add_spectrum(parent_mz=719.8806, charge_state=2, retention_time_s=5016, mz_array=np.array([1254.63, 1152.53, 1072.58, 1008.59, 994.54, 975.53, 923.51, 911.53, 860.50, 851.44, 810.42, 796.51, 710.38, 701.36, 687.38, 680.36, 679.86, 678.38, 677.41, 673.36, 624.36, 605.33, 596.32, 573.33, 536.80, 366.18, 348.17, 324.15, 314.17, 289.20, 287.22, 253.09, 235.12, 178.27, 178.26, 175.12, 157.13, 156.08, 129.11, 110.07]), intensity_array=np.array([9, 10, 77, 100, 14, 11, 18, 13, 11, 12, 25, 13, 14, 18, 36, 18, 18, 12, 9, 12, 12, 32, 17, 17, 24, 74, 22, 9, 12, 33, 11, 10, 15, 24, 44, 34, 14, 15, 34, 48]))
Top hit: AIEMAIADHAAVAR [almost certain, 99%]
Elemental formula: C61H103N19O19S; Cleavages seen: 7 of 13; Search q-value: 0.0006; Precursor neutral mass: 1437.747 Da; Residues whose order the peaks leave open: A1-I2, A7-D8, H9-A13
Marked peaks:
110.07 → immonium H
175.12 → y1
810.42 → y8
923.51 → y9
157.13 → a2
994.54 → y10
624.36 → y6
314.17 → b3
1254.63 → y12

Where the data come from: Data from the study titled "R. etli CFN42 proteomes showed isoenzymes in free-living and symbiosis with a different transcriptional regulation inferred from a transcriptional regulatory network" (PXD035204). Sample from Rhizobium etli CFN 42. Sample details: strain: CFN42; material: free-living cells; setting: free-living culture; time: 6 h growth; medium: minimal medium with ammonium chloride and succinate. Digestion of the proteins employed trypsin. Instrument and fragmentation method: LTQ, HCD.